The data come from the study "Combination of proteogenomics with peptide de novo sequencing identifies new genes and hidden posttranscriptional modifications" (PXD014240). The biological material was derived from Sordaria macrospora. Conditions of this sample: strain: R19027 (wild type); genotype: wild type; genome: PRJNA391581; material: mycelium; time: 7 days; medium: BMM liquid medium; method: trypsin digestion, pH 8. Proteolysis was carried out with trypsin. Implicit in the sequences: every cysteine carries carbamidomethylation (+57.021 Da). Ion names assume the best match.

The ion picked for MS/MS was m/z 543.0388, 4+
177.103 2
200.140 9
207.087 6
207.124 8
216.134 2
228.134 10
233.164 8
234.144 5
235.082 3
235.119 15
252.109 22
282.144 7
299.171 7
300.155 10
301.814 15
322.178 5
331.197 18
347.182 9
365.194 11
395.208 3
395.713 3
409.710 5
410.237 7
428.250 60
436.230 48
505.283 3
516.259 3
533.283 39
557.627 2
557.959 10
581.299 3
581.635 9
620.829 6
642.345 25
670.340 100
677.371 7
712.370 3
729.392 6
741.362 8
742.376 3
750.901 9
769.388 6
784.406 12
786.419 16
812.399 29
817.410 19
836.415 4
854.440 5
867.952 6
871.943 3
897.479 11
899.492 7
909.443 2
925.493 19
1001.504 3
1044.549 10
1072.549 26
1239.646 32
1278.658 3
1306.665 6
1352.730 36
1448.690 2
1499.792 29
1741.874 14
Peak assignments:
234.144 → y2 +SK
331.197 → y3 +P
428.250 → y4 +P
742.376 → y7 +ENA
1239.646 → y12
1352.730 → y13 +I
1499.792 → y14 +F
252.109 → b2 +HN
365.194 → b3 +L
436.230 → b4 +A
533.283 → b5 +P
670.340 → b6 +H
817.410 → b7 +F
1044.549 → b10 +IGG
557.627 → b15³⁺
1741.874 → b16 +A
581.299 → b16³⁺
216.134 → y2-H2O
410.237 → y4-H2O
235.082 → b2-NH3
347.182 → b3-H2O
516.259 → b5-NH3
642.345 → a6
200.140 → internal NL-CO
207.124 → internal PH-CO
228.134 → internal NL
235.119 → internal PH
282.144 → internal PPS
299.171 → internal NLA
Matches:
#1 HNLAPHFIGGNRLENAPPSK (99%)
Share of listed intensity explained: 67%
Taxon: Sordaria macrospora
Observed mass: 2168.126 Da